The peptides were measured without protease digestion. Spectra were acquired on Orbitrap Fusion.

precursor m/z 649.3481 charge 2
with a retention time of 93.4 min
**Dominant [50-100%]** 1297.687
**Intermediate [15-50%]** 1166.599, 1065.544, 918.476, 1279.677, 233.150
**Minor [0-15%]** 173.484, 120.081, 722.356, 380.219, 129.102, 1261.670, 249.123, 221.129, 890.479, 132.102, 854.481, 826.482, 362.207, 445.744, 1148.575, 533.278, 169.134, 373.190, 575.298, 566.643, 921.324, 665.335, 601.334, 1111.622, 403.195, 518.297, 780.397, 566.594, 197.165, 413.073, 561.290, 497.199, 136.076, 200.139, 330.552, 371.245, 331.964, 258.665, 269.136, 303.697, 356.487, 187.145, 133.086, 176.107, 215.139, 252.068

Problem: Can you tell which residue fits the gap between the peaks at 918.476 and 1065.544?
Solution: Gap of 147.068 observed, consistent with residue mass 147.068 for phenylalanine (F).

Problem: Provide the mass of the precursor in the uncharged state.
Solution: Mass (neutral) 1296.682 Da, computed as (m/z − 1.00728) × 2.

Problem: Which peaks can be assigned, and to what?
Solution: 132.102 (y1+ +L); 233.150 (y2+ +T); 380.219 (y3+ +F); 780.397 (y7+); 518.297 (b4+); 665.335 (b5+ +M[Oxidation]); 722.356 (b6+ +G); 918.476 (b8+ +PV); 1065.544 (b9+ +F); 533.278 (b9++); 1166.599 (b10+ +T); 215.139 (y2-H2O+); 362.207 (y3-H2O+); 371.245 (b3-H2O+); 601.334 (b5-CH4SO+); 854.481 (b8-CH4SO+); 1148.575 (b10-H2O+); 890.479 (a8+); 1297.687 (precursor+); 221.129 (internal-FT-CO); 249.123 (internal-FT); 120.081 (immonium F)

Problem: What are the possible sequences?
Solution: KIFEM[Oxidation]GPVFTL 0.99

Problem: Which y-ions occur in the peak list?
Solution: y1, y2, y3 and y7.

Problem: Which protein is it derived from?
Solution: Cytochrome c oxidase subunit 2 (MT-CO2, P00403), residues 217 to 227.